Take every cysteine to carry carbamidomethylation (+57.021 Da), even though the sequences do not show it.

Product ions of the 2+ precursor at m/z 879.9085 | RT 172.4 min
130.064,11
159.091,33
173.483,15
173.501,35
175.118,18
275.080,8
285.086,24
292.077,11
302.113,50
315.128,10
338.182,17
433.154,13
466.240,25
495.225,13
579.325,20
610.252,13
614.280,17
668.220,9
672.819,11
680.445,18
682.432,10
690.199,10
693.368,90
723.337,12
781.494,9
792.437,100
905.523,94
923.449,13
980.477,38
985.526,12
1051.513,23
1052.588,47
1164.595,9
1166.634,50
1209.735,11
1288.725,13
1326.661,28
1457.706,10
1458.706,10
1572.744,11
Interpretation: WDMCNFLVNLQYR
Posterior probability: 99%
Lower-ranked matches: none
Modifications: only the fixed ones; Monoisotopic mass: 1757.8018 Da; Matched intensity: 66%; Cleavages seen: 12 of 12; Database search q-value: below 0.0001; Source protein: Lysosomal protective protein (Ctsa, P16675); Precursor neutral mass: 1757.802 Da; Order not shown by the fragments: none
Peaks accounted for: 792.437: y6; 905.523: y7; 693.368: y5; 1166.634: y9; 302.113: b2; 1052.588: y8; 159.091: imm W; 1326.661: y10; 466.240: y3; 579.325: y4; 175.118: y1; 338.182: y2; 433.154: b3; 1572.744: y12; 292.077: MC internal; 690.199: b5-NH3; 1458.706: y11 M+1; 1457.706: y11; 275.080: CN internal

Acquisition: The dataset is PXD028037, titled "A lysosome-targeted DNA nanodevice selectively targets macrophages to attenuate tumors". In terms of species, the sample is from Mus musculus. Cells lysed in 4% sodium deoxycholate, reduced with DTT, alkylated with iodoacetamide, trypsin digested overnight, SDC removed by TFA precipitation, desalted on Oasis HLB µElution plate; LC-MS/MS on Orbitrap Fusion Lumos. The proteins were cleaved with trypsin. MS/MS on Orbitrap Fusion Lumos, fragmentation by HCD.